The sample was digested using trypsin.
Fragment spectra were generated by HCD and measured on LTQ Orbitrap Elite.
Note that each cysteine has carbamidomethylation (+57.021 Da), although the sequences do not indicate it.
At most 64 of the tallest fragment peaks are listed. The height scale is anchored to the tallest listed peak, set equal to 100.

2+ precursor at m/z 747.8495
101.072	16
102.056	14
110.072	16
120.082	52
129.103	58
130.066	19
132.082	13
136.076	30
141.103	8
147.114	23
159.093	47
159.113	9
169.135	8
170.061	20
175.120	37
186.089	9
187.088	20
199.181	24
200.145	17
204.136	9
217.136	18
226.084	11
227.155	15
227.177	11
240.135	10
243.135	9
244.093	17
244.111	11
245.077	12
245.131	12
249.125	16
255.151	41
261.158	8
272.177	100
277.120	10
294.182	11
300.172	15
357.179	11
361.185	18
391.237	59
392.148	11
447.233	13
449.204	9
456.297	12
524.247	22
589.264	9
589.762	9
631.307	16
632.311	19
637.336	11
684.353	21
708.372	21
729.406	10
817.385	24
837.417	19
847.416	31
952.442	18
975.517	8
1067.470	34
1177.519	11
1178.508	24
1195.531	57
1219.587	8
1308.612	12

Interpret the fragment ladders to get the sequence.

The precursor is at m/z 747.8495, its charge is 2+, and its neutral mass is 1493.684 Da.

Start at 19.018 (water plus a proton) and follow the y series from the C-terminus:
y1 175.120: +156.102 = R
y 361.185: +186.065 = a mass that would fit W, or A + D, or E + G
y 524.247: +163.062 = Y
y 637.336: +113.089 = L/I
y 708.372: +71.036 = A
y 837.417: +129.045 = E
y 952.442: +115.025 = D
y 1067.470: +115.028 = D
y 1195.531: +128.061 = Q
y 1308.612: +113.081 = L/I
From: last y ion; to: whole peptide (MH+); difference: 186.08 = W

Partial sequence: WLQDDEALY<186.065>R. Mass does not tell L from I, so L stands for either.

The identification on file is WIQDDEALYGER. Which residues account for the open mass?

GE accounts for the 186.065 gap (calc. 186.064).
Peptide mass: 1493.679 Da (calculated).

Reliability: 99%
Peaks accounted for: Q immonium at 101.072, E immonium at 102.056, Y immonium at 136.076, W immonium at 159.093, y1 at 175.120, a2 at 272.177, b2 at 300.172, internal-IQD at 357.179, y3 at 361.185, y4 at 524.247, y10-H2O++ at 589.264, y10-H2O++ isotope at 589.762, y5 at 637.336, y6 at 708.372, y7 at 837.417, y8 at 952.442, y9 at 1067.470, y10-H2O at 1177.519, y10-NH3 at 1178.508, y10 at 1195.531, y11 at 1308.612